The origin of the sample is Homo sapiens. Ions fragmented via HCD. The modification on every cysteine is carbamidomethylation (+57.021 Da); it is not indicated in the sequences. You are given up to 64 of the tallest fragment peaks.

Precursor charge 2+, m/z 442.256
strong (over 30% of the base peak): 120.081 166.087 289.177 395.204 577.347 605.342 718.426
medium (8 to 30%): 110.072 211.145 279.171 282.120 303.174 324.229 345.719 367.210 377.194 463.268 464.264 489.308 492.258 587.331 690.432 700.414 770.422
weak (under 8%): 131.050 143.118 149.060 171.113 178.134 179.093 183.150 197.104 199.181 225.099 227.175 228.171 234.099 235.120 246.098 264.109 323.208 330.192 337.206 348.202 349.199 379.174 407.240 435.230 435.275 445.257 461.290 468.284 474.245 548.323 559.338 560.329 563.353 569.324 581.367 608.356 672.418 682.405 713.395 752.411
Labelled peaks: y1+ (166.087), imm F (120.081), b6+ (605.342), b7+ (718.426), a6+ (577.347), b4+ (395.204), b5+ (492.258), a7+ (690.432), y7+ (770.422), y2+ (279.171), a5+ (464.264), a4+ (367.210), internal PL (211.145), y4+ (489.308), internal GSH (282.120), imm H (110.072), b6-H2O+ (587.331), b7-H2O+ (700.414), internal PLL (324.229), b4-H2O+ (377.194), b6++ (303.174), internal PL-CO (183.150), internal HP (235.120), internal GSH-H2O (264.109), b2+ (171.113), internal SH (225.099), b5-H2O+ (474.245), y6-H2O++ (348.202), y6+ (713.395), internal SH-CO (197.104), y7-H2O+ (752.411), internal GSHP (379.174), a2+ (143.118), internal HPLL (461.290), internal LL-CO (199.181), internal LL (227.175)
Peptide: LGSHPLLF
Reliability: 99%
Lower-ranked matches: none
Modifications: none | Molecular formula: C43H66N10O10 | Calculated monoisotopic mass: 882.4963 Da | Matched intensity: 84% | Precursor neutral mass: 882.497 Da | Stretches of unproven order: S3-H4